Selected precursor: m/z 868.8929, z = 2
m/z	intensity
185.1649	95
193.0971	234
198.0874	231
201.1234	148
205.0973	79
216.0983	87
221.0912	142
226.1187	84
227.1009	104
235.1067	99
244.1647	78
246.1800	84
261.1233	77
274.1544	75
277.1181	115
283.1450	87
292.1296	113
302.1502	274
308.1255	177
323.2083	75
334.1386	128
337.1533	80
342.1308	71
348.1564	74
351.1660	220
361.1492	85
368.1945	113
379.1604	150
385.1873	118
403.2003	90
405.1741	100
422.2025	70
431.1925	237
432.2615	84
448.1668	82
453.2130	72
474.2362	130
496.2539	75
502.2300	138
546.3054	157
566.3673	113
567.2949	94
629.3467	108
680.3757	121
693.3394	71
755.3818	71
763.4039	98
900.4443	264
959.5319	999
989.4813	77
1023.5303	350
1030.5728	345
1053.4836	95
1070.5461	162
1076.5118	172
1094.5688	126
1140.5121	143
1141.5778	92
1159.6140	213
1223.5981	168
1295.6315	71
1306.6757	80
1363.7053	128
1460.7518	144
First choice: ASGYAFSSSWM[Oxidation]NWVK - 0.90
Calculated mass: 1735.7664 Da; Explained intensity: 18%; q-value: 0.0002
Peak assignments: 198.0874 b3-H2O; 216.0983 b3; 246.1800 y2; 351.1660 a4; 361.1492 b4-H2O; 379.1604 b4; 432.2615 y3; 546.3054 y4; 693.3394 y5; 989.4813 y8-CH4SO; 1053.4836 y8; 1076.5118 y9-CH4SO; 1140.5121 y9

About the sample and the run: The digesting enzyme was trypsin. Mass spectrometer Q Exactive, fragmentation HCD.